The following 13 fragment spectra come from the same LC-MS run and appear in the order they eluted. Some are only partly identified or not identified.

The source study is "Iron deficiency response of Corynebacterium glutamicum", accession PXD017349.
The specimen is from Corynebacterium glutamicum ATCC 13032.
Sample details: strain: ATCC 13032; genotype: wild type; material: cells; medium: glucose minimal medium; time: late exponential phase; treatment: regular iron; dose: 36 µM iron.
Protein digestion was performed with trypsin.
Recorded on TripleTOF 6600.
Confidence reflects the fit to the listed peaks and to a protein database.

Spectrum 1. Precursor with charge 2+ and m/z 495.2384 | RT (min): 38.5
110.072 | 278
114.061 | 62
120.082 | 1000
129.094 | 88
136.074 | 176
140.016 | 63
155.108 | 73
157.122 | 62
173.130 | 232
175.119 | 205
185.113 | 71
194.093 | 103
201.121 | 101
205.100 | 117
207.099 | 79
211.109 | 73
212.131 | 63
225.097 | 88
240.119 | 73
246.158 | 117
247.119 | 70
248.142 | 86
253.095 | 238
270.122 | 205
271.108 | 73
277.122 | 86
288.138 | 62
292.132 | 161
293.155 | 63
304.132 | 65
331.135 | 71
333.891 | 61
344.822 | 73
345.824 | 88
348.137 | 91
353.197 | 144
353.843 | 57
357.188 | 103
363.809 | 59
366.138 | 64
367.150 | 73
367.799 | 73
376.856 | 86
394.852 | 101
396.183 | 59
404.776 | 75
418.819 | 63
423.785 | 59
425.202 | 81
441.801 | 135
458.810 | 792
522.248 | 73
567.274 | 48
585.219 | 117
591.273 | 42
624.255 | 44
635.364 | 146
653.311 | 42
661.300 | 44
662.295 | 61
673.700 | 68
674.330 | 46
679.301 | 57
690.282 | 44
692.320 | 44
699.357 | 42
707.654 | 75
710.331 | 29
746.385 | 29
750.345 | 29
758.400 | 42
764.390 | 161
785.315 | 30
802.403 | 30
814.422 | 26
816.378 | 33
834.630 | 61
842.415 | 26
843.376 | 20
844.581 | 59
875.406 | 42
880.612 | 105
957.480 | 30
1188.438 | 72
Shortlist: not identified
Precursor neutral mass: 988.462 Da

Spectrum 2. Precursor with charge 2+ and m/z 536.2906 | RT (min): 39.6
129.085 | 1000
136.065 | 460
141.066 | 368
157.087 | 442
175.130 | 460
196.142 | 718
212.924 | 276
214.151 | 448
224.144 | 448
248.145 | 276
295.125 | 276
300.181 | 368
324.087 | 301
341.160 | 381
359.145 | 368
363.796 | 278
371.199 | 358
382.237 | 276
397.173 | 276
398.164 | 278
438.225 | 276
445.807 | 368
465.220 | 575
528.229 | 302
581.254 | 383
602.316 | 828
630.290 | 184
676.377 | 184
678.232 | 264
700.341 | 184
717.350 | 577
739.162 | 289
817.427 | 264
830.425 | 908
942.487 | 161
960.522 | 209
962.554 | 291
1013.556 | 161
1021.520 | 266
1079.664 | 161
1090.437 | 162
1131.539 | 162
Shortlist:
- QLIDGLQER: favoured
Precursor neutral mass: 1070.567 Da
Assigned peaks:
- b2-H2O+, 224.144
- y5+, 602.316
- y6+, 717.350
- y7+, 830.425

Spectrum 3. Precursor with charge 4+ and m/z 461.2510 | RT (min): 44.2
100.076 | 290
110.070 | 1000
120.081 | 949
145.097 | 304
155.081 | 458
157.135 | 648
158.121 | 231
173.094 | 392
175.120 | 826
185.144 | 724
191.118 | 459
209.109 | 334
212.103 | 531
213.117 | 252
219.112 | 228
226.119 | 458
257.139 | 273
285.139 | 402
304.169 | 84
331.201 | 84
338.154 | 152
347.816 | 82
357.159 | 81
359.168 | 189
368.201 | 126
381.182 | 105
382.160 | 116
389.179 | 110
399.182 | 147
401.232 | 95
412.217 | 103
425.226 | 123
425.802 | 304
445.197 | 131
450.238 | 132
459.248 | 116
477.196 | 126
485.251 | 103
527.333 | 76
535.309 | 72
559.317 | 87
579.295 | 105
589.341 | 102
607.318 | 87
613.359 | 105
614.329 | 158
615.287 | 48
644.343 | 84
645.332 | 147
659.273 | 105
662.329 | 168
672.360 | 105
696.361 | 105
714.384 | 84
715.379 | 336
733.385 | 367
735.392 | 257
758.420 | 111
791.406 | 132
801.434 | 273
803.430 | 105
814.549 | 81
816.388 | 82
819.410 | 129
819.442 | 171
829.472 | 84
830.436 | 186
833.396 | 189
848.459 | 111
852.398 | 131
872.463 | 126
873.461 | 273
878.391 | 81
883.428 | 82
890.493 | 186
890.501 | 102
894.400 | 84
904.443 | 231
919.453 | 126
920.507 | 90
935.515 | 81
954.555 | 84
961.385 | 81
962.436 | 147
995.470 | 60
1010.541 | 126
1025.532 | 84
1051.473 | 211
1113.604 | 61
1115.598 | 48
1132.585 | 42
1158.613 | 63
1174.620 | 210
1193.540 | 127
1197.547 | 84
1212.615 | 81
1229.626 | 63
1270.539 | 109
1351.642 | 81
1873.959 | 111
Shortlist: none found
Precursor neutral mass: 1840.975 Da

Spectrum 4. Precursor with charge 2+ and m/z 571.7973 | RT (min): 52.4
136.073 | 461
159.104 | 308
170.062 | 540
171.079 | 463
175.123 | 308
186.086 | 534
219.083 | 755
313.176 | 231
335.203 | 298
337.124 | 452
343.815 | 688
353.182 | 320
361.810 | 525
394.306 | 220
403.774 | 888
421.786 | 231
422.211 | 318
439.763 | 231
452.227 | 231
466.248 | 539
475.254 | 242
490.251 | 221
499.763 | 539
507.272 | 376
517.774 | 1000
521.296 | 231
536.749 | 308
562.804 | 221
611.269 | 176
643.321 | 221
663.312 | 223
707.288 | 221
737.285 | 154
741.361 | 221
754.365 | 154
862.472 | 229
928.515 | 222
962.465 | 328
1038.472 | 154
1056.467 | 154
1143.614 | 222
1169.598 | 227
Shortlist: none found
Precursor neutral mass: 1141.580 Da

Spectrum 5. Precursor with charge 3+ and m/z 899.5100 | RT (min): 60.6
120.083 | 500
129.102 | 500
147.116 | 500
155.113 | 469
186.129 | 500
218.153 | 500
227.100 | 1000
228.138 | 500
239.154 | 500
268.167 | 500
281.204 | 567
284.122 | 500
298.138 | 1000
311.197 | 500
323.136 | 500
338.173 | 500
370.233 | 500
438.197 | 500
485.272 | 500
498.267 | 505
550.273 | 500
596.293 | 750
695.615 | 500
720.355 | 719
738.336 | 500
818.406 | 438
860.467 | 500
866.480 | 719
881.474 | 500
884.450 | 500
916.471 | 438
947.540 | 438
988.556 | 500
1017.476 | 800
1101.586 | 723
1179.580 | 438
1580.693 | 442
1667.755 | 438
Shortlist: not identified
Precursor neutral mass: 2695.508 Da

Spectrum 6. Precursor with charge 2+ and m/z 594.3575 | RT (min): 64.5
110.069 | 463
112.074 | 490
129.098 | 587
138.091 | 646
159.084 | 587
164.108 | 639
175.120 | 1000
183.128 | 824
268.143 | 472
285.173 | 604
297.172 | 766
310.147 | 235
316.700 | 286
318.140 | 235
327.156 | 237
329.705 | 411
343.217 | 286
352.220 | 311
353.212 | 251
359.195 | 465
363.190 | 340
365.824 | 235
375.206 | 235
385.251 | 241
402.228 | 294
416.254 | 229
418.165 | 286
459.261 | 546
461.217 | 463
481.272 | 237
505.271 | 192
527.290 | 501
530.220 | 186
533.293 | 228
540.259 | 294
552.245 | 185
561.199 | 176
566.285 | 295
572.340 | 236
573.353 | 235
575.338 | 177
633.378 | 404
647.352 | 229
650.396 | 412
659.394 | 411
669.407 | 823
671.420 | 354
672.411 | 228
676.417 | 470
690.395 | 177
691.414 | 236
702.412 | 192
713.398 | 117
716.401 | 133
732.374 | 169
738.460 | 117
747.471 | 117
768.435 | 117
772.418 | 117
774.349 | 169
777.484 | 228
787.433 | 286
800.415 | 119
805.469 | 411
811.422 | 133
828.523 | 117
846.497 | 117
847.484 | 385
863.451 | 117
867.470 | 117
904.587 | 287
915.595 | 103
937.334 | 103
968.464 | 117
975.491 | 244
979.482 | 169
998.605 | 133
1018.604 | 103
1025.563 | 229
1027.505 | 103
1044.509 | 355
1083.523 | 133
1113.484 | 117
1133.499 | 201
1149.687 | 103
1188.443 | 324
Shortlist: unassigned
Precursor neutral mass: 1186.700 Da

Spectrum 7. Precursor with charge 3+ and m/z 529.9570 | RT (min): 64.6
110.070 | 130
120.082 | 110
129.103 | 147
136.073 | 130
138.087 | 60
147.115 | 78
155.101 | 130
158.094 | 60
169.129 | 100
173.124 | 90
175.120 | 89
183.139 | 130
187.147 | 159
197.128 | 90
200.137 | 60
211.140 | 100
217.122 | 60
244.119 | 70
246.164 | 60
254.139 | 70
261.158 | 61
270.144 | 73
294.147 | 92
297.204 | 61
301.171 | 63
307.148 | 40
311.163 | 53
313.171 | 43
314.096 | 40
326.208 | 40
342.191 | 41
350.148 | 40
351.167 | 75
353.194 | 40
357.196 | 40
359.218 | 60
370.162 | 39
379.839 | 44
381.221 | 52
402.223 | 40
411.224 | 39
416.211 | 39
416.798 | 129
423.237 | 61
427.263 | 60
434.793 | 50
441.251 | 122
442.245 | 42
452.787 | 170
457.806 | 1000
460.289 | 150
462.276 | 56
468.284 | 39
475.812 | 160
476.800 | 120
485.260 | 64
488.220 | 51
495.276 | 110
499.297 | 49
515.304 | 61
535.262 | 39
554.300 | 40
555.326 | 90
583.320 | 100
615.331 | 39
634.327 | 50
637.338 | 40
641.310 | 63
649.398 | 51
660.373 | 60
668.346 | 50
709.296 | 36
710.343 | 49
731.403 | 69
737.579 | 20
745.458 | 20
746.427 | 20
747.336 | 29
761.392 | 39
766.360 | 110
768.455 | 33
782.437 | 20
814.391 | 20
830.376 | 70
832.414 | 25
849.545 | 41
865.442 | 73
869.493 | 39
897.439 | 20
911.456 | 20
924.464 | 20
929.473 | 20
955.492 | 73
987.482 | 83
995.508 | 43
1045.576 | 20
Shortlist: no reliable match
Precursor neutral mass: 1586.849 Da

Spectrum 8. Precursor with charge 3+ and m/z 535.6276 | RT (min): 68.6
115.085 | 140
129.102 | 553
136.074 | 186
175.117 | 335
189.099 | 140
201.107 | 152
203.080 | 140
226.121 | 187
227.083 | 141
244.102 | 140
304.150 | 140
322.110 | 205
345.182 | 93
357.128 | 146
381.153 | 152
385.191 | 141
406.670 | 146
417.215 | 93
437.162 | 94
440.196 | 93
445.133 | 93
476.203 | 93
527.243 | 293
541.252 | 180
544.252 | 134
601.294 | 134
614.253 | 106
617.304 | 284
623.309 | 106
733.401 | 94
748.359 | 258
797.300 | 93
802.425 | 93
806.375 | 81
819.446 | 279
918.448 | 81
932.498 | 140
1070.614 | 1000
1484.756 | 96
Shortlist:
- KSEAEKLAMSLLER: uncertain
Precursor neutral mass: 1603.861 Da
Assigned peaks:
- y1+, 175.117
- b3+, 345.182
- b5-H2O+, 527.243
- y7-NH3+, 802.425
- y7+, 819.446

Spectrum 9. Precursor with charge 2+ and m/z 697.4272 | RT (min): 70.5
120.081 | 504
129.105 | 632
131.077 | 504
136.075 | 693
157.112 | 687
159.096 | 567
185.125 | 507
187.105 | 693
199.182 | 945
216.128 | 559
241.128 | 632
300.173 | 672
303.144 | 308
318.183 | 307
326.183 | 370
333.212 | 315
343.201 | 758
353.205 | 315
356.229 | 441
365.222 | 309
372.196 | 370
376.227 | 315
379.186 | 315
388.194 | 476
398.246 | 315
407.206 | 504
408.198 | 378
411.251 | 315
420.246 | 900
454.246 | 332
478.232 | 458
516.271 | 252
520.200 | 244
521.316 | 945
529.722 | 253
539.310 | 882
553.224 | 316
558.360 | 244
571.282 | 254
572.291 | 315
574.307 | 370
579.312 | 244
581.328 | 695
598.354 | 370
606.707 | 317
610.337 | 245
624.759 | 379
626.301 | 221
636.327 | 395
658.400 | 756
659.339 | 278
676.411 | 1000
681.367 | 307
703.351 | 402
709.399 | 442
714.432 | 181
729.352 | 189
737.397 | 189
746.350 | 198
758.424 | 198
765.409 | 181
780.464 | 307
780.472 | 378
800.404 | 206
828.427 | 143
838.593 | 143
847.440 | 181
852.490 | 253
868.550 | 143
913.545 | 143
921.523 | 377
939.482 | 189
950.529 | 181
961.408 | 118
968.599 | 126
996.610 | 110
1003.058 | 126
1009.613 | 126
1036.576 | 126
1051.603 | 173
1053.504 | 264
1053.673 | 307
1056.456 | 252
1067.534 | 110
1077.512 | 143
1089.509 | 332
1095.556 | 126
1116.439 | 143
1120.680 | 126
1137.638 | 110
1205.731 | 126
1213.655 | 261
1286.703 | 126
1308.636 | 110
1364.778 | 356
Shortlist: unidentified
Precursor neutral mass: 1392.840 Da

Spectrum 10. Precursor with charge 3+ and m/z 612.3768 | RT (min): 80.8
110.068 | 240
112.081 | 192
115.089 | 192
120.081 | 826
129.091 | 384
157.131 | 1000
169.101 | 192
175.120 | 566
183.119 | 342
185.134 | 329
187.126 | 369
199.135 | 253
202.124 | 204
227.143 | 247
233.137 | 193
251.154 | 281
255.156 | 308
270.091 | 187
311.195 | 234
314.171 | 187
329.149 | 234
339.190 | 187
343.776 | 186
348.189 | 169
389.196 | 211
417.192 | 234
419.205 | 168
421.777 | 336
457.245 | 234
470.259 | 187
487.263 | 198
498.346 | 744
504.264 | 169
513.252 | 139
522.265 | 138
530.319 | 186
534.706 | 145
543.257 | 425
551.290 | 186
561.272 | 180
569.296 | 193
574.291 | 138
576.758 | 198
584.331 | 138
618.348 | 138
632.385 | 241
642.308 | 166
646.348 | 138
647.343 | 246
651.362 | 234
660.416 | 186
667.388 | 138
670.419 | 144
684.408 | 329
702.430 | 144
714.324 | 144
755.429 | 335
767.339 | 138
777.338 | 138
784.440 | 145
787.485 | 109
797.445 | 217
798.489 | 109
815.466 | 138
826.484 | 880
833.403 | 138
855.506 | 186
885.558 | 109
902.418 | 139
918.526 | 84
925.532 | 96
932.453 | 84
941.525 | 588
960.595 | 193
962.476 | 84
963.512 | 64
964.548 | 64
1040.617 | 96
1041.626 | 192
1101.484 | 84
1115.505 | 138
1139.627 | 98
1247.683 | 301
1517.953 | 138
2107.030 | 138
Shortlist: no confident match
Precursor neutral mass: 1834.109 Da

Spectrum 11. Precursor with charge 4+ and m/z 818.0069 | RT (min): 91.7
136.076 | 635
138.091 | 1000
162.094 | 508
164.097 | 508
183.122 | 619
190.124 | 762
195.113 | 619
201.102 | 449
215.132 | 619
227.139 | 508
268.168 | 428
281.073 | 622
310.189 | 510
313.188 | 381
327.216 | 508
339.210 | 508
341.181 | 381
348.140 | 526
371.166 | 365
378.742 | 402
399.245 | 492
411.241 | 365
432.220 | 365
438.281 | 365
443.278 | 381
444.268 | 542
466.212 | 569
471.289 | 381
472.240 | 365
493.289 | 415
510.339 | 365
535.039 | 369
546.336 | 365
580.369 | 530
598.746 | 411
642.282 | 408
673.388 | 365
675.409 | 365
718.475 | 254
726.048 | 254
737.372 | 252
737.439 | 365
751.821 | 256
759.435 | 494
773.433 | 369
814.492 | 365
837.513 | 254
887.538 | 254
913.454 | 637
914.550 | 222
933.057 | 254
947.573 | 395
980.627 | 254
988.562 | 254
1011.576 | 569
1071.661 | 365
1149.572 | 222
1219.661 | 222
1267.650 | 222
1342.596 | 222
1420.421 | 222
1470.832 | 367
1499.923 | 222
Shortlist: not identified
Precursor neutral mass: 3267.998 Da

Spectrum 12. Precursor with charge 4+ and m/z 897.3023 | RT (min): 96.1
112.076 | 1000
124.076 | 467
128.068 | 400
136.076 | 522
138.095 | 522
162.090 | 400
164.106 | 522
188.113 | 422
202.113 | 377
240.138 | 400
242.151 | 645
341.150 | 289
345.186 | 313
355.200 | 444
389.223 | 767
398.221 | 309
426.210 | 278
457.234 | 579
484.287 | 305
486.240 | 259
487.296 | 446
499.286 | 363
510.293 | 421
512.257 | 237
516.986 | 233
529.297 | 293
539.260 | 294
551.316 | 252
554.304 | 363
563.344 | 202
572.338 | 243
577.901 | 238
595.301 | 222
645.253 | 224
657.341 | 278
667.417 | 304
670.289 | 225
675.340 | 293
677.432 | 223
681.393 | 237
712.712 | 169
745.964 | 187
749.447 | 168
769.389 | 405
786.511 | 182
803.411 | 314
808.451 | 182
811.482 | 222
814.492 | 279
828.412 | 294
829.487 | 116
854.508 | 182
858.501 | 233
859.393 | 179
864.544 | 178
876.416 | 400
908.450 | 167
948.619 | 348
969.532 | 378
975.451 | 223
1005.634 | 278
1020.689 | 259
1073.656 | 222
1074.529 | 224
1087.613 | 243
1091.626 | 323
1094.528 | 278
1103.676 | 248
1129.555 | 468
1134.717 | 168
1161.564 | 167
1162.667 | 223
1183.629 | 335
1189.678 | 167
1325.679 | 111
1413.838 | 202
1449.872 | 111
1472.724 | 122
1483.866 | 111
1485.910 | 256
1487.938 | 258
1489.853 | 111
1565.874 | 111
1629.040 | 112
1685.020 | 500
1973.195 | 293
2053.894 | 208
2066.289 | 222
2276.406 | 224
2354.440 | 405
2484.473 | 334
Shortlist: not identified
Precursor neutral mass: 3585.180 Da

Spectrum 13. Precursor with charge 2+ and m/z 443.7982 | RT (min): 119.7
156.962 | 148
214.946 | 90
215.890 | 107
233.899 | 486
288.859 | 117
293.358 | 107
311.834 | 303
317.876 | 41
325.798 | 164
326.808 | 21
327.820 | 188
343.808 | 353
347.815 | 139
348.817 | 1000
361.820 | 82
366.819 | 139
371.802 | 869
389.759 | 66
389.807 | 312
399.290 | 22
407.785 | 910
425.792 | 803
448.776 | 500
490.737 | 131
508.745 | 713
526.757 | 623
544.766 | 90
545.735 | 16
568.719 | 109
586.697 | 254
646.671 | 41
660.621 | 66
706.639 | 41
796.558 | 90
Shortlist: unknown
Precursor neutral mass: 885.582 Da